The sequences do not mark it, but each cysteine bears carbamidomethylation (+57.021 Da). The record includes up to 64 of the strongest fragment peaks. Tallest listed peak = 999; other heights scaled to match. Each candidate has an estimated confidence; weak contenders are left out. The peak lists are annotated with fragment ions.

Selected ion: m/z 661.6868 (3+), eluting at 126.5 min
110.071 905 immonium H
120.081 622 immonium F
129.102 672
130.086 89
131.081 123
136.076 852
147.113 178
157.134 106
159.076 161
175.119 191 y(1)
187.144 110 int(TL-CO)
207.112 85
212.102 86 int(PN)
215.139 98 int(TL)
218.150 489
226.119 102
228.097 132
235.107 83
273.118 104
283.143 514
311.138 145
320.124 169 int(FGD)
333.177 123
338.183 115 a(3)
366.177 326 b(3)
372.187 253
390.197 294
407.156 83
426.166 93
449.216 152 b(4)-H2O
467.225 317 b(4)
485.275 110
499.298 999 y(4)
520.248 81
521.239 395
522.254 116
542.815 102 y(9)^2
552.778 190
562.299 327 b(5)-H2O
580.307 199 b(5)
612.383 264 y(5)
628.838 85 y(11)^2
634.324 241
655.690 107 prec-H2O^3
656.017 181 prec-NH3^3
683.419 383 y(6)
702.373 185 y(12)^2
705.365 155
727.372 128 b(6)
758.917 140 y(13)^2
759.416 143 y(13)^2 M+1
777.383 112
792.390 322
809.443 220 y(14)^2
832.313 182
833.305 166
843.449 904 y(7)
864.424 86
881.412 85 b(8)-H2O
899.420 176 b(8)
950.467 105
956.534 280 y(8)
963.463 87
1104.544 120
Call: (fo)-SLHTLFGDKLCAIPNLR
Match confidence: medium
Neutral mass: 1982.039 Da

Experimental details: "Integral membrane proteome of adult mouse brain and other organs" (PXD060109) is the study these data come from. Organism of origin: Mus musculus. Protein digestion was performed with trypsin.